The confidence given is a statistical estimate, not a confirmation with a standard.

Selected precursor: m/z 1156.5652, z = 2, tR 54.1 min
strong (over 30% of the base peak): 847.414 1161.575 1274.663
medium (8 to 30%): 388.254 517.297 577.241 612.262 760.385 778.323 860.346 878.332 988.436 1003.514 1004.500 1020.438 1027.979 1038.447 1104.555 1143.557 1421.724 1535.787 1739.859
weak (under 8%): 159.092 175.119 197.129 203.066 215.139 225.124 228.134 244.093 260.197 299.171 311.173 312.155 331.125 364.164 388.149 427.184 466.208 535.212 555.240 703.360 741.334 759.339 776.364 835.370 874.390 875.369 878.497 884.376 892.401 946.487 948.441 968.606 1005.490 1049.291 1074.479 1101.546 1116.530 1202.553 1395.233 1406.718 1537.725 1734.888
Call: ELSDQGFNFIGTGVSGGEEGALK, probability 90%
Elemental formula: C100H154N26O37 | Theoretical neutral mass: 2311.0968 Da | Precursor error: +8.2 ppm | Matched intensity: 68% | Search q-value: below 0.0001 | Neutral mass: 2311.116 Da | Stretches of unproven order: E1-Q5, G6-F7, G17-E18, G20-A21, L22-K23
Peak assignments:
260.197  y2
388.254  y4
517.297  y5
703.360  y7
760.385  y8
847.414  y9
946.487  y10
1003.514  y11
1104.555  y12
1161.575  y13
1274.663  y14
1421.724  y15
1535.787  y16
1739.859  y18
1038.447  b9
1143.557  y13-H2O
225.124  b2-H2O
312.155  b3-H2O
427.184  b4-H2O
555.240  b5-H2O
612.262  b6-H2O
759.339  b7-H2O
1020.438  b9-H2O
215.139  a2
203.066  int. SD
244.093  int. DQ
331.125  int. SDQ
388.149  int. SDQG
466.208  int. GFNF

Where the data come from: For digestion, trypsin was used. Fragmentation was carried out by HCD, with Q Exactive HF as the instrument.